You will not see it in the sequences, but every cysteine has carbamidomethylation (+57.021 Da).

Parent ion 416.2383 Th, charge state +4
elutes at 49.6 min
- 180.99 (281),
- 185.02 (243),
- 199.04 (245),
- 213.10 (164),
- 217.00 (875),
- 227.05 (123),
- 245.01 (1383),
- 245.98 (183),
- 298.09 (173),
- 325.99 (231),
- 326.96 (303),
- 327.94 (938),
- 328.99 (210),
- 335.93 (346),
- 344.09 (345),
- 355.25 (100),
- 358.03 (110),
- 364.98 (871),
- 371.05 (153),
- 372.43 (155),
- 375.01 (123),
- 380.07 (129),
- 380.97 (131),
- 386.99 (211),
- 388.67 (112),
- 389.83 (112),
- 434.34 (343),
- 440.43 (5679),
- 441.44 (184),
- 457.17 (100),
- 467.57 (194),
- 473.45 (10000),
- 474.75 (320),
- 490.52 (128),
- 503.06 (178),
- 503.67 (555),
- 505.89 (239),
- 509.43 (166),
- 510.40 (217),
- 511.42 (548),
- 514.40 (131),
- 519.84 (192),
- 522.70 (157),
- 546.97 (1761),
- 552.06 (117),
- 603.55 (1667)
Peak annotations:
474.75  y9 2+
546.97  y11 2+ +SG
364.98  y11 3+
603.55  y12 2+ +L
440.43  y13 3+ +L
473.45  y14 3+ +V
245.01  b2 +DE
344.09  b3 +V
217.00  a2
Match: DEVLLSGFGRKGKAKG, good
Modified residues: none
Elemental formula: C73H124N22O22
Precursor mass error: -1.2 ppm
Explained intensity: 74%
Cleavages seen: 5 of 15
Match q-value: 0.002
Protein match: Small ribosomal subunit protein uS12A (rps23, P0CT75)
Species: Schizosaccharomyces pombe
Neutral mass: 1660.924 Da
Residues the ladder does not order: D1-E2, S6-G7, F8-G16

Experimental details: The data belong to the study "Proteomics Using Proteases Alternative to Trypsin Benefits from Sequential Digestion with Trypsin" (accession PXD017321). The sample material stems from Schizosaccharomyces pombe OY26. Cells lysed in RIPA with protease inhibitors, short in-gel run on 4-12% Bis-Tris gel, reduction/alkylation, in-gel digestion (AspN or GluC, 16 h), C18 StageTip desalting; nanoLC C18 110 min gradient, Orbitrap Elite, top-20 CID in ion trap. Conditions of this sample: strain: oy26; material: whole cell lysate; extract: in-gel digest with AspN. The digesting enzyme was Asp-N. Recorded with CID fragmentation (instrument: LTQ Orbitrap Elite). Low-resolution MS/MS; allow 0.5 m/z on fragment masses.